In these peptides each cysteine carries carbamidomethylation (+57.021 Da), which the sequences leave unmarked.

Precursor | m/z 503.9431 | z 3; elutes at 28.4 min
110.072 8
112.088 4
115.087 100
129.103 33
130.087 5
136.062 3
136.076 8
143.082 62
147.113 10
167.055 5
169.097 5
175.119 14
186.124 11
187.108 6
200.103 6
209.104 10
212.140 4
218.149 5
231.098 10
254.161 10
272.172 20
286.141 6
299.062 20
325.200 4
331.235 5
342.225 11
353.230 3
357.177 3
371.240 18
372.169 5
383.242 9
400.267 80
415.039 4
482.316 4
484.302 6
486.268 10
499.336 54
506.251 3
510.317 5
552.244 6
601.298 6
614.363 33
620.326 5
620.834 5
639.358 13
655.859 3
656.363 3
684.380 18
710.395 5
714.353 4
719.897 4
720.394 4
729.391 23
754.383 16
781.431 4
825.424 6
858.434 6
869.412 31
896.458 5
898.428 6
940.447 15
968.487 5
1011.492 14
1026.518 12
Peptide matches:
1) AAGKRPAEDDVPRK	very strong, 99%
Theoretical neutral mass: 1508.8059 Da
Backbone bonds with an ion: 10 of 13
Neutral mass: 1508.807 Da
Interpreted peaks:
110.072 8 ?
112.088 4 imm. R-NH3
115.087 100 a2
129.103 33 y1-H2O
130.087 5 y1-NH3
136.062 3 ?
136.076 8 ?
143.082 62 b2
147.113 10 y1
167.055 5 ?
169.097 5 int(PA)
175.119 14 ?
186.124 11 int(GK)
187.108 6 ?
200.103 6 b3
209.104 10 ?
212.140 4 ?
218.149 5 ?
231.098 10 ?
254.161 10 int(RP)
272.172 20 ?
286.141 6 ?
299.062 20 ?
325.200 4 int(RPA)
331.235 5 ?
342.225 11 int(GKR)
353.230 3 int(VPR)
357.177 3 ?
371.240 18 ?
372.169 5 ?
383.242 9 y3-NH3
400.267 80 y3
415.039 4 ?
482.316 4 y4-NH3
484.302 6 b5
486.268 10 ?
499.336 54 y4
506.251 3 b10++
510.317 5 ?
552.244 6 ?
601.298 6 ?
614.363 33 y5
620.326 5 ?
620.834 5 ?
639.358 13 ?
655.859 3 y11++
656.363 3 y11++ iso1
684.380 18 y12++
710.395 5 ?
714.353 4 ?
719.897 4 y13++
720.394 4 y13++ iso1
729.391 23 y6
754.383 16 ?
781.431 4 b8
825.424 6 ?
858.434 6 y7
869.412 31 ?
896.458 5 b9
898.428 6 ?
940.447 15 ?
968.487 5 ?
1011.492 14 b10
1026.518 12 y9

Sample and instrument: Species: Homo sapiens. Experimental condition: strain: HEK293T; material: cells; method: Q Exactive, data-dependent MS/MS. Digestion: trypsin. The fragmentation method was HCD.